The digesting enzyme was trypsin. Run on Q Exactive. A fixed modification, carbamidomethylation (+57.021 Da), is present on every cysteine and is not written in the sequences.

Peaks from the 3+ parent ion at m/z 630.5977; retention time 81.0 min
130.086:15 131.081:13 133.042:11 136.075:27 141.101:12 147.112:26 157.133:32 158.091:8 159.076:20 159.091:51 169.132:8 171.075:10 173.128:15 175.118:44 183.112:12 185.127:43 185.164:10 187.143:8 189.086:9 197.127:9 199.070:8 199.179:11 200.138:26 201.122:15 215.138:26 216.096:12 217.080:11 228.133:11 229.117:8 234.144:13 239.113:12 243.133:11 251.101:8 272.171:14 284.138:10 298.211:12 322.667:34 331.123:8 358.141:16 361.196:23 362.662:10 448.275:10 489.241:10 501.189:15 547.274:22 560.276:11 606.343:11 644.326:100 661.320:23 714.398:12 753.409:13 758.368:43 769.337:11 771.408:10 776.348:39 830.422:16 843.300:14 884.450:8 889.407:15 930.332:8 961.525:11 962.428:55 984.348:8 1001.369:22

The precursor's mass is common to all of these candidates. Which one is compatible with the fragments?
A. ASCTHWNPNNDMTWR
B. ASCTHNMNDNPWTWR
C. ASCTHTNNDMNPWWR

C, namely ASCTHTNNDMNPWWR. Compare the matched b and y ions: 3 for A, 3 for B and 10 for C.

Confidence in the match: almost certain
Peak assignments: 175.118 is y1; 361.196 is y2; 547.274 is y3; 644.326 is y4; 322.667 is y4^2; 758.368 is y5; 889.407 is y6; 159.076 is b2; 1001.369 is b9; 501.189 is b9^2; 158.091 is y1-NH3; 984.348 is b9-NH3; 131.081 is a2; 133.042 is immonium C(cam); 159.091 is immonium W
Probable co-eluting peptide: LAIWDTAGQER (2+, m/z 630.32): 185.127 is b2; 298.211 is b3; 489.241 is y4; 560.276 is y5; 661.320 is y6; 776.348 is y7; 962.428 is y8